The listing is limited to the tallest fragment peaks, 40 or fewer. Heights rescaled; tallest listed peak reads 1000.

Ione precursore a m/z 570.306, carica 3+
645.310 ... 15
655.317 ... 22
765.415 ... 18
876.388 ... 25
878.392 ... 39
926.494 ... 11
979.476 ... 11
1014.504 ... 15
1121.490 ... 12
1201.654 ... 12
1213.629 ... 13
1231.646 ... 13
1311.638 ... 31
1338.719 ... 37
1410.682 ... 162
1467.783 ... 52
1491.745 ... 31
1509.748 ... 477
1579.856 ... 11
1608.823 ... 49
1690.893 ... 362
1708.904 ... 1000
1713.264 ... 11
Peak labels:
- y(7), 765.42
- y(10) +HVK[+72.0211], 1201.65
- y(11) +H, 1338.72
- y(13) +LQ, 1579.86
- b(5), 645.31
- b(10), 1231.65
- b(7)-H2O, 926.49
- b(8)-NH3, 1014.50
- b(10)-H2O, 1213.63
- precursor, 1708.90
Proposed sequence: ELQHHVK[+72.0211]SVTAPYK
Match probability: 0.40

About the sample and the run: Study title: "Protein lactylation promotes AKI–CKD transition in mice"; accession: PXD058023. Derived from Mus musculus. The sample: material: kidney. Proteolytic enzyme: trypsin. These spectra were measured on timsTOF Pro. Fragment peaks have been charge-reduced to 1+ wherever their charge could be determined.